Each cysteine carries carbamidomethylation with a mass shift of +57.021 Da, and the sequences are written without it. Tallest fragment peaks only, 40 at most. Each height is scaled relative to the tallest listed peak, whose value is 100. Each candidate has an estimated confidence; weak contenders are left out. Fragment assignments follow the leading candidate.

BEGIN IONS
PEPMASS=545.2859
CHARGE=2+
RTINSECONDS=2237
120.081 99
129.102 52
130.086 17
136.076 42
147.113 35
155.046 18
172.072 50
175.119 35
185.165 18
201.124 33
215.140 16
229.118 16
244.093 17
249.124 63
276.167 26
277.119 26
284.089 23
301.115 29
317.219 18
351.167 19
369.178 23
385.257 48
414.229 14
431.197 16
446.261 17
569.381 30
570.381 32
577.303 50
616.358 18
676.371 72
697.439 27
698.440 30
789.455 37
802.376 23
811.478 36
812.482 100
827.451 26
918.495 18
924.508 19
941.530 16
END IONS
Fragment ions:
ion	m/z
y1	147.113
y3	317.219
y4	446.261
y5	577.303
y6	676.371
y7	789.455
y8	918.495
b2	172.072
b3	301.115
y1-H2O	129.102
y1-NH3	130.086
b2-NH3	155.046
b3-NH3	284.089
VMEA internal	431.197
Call: GNELVMEAVK [0.99]
PTMs: none
Chemical formula: C46H80N12O16S
Calculated monoisotopic mass: 1088.5536 Da
Mass error: +3.3 ppm
Backbone bonds with an ion: 7 of 9
Order taken from the database: G1-N2, A8-V9

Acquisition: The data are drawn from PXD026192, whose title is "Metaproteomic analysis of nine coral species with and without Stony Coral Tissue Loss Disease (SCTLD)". The sample: organism: Colpophyllia natans; material: coral nubbin (tissue with skeleton). Protease: trypsin. MS instrument: Orbitrap Fusion Lumos.